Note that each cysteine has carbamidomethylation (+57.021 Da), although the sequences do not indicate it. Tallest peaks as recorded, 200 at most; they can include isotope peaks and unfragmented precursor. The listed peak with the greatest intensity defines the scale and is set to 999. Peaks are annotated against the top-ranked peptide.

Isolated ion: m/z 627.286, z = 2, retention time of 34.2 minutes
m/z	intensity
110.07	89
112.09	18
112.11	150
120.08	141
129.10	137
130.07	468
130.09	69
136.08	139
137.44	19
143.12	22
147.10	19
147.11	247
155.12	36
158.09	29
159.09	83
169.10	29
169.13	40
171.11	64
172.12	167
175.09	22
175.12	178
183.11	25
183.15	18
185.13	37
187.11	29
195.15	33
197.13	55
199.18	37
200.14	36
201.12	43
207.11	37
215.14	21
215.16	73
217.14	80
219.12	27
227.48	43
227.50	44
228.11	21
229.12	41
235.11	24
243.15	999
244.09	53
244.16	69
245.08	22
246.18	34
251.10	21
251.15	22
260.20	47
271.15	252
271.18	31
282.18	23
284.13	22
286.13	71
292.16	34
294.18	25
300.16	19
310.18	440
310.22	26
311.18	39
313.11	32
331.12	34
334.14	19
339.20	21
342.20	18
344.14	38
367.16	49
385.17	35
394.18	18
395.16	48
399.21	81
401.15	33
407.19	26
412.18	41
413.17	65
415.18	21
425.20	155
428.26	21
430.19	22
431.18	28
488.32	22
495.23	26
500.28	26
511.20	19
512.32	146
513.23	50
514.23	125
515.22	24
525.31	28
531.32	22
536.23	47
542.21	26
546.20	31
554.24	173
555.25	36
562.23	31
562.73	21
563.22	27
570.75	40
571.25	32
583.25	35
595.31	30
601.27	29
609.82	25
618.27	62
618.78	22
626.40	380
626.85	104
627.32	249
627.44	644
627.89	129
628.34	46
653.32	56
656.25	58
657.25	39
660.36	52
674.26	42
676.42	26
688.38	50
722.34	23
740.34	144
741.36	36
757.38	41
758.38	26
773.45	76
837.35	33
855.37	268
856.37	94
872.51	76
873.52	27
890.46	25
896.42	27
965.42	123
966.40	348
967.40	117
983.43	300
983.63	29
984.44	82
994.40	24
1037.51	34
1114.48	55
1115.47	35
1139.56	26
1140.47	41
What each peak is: 147.11 (y1); 310.18 (y2); 425.20 (y3); 554.24 (y4); 653.32 (y5); 740.34 (y6); 855.37 (y7); 983.43 (y8); 1114.48 (y9); 271.15 (b2); 399.21 (b3); 514.23 (b4); 601.27 (b5); 129.10 (y1-H2O); 130.09 (y1-NH3); 292.16 (y2-H2O); 407.19 (y3-H2O); 536.23 (y4-H2O); 722.34 (y6-H2O); 837.35 (y7-H2O); 965.42 (y8-H2O); 966.40 (y8-NH3); 583.25 (b5-H2O); 112.11 (a1); 243.15 (a2); 169.10 (int. SV-H2O); 187.11 (int. SV); 201.12 (int. VE-CO); 229.12 (int. VE); 244.09 (int. QD); 245.08 (int. ED); 313.11 (int. QDS-H2O); 331.12 (int. QDS); 344.14 (int. VED); 430.19 (int. QDSV); 431.18 (int. DSVE); 136.08 (Imm-Y); 311.18 (y2 iso1); 555.25 (y4 iso1); 856.37 (y7 iso1); 967.40 (y8-NH3 iso1); 984.44 (y8 iso1); 1115.47 (y9 iso1)
Hits:
#1 [Delta:H(2)C(2)]-IMQDSVEDYK [0.85]
#2 other [0.15]
Share of listed intensity explained: 47%; Bond coverage: 9 of 9; Species: Bos taurus; Precursor neutral mass: 1252.557 Da

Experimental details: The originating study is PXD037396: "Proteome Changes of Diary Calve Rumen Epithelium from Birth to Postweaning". The material is from Bos taurus. Sample details: strain: Holstein; material: rumen epithelium. Digestion was done with trypsin. Which instrument and fragmentation? Q Exactive HF and HCD.